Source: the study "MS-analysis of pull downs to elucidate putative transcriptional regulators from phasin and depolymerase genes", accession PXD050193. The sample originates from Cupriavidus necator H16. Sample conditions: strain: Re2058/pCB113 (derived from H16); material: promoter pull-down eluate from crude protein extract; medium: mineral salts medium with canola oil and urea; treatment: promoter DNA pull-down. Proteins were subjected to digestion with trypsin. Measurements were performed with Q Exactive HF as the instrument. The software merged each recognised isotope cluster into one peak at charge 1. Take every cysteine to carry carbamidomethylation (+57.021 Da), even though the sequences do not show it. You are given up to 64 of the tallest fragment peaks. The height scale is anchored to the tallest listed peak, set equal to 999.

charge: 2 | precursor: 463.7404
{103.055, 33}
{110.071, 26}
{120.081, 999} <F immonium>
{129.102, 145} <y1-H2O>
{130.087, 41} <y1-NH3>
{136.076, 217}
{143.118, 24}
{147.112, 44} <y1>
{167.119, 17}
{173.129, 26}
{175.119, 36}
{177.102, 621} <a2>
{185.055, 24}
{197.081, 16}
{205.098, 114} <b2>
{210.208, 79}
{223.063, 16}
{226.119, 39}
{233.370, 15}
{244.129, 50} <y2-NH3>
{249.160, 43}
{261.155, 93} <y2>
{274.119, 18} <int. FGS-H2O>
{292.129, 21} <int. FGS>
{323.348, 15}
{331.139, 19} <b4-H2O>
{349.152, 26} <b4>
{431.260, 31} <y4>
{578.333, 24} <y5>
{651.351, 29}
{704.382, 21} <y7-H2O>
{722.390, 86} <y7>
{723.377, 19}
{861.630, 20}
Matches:
* GFGSFGLNK, 98%
Modified residues: none
Calculated mass: 925.4658 Da
Source protein: Integration host factor subunit beta (ihfB, Q0KDH5)
Order not fixed by the main ion series: G1-F2, G3-S4, G6-L7